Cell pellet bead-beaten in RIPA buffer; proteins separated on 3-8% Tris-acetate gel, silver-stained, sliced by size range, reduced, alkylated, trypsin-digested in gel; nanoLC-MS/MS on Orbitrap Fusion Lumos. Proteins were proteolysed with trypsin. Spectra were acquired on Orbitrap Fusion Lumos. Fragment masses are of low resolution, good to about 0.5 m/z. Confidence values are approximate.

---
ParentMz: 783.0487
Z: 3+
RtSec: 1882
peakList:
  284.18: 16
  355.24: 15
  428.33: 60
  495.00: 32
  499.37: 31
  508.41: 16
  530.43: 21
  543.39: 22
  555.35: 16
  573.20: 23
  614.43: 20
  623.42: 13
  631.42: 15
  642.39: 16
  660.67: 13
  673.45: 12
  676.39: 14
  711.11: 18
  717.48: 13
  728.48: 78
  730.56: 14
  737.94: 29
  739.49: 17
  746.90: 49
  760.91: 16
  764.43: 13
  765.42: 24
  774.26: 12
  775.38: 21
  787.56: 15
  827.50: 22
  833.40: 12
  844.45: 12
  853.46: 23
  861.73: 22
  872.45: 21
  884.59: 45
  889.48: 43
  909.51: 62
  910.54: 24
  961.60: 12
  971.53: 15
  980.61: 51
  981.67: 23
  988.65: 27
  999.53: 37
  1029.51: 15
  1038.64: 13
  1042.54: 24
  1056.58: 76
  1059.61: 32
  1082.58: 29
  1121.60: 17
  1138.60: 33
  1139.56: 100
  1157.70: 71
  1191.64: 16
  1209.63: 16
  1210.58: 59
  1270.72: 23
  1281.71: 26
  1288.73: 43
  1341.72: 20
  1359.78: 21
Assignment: ALQNQGYNVAMTGDGVNDAPALK
Confidence in the match: high
Modifications: none | Molecular formula: C99H159N29O35S | Theoretical neutral mass: 2346.1274 Da | Matched intensity: 48% | Precursor neutral mass: 2346.124 Da
Fragment ions: [(428.33, "y4"), (495.00, "b9²⁺"), (499.37, "y5"), (555.35, "b5"), (614.43, "y6"), (728.48, "y7"), (760.91, "b15²⁺"), (775.38, "b7"), (827.50, "y8"), (872.45, "b8-NH3"), (884.59, "y9"), (889.48, "b8"), (971.53, "b9-NH3"), (988.65, "b9"), (999.53, "y10"), (1038.64, "y11-H2O"), (1042.54, "b10-NH3"), (1056.58, "y11"), (1059.61, "b10"), (1138.60, "y22²⁺"), (1157.70, "y12"), (1270.72, "y13-H2O"), (1288.73, "y13"), (1341.72, "y14-H2O"), (1359.78, "y14")]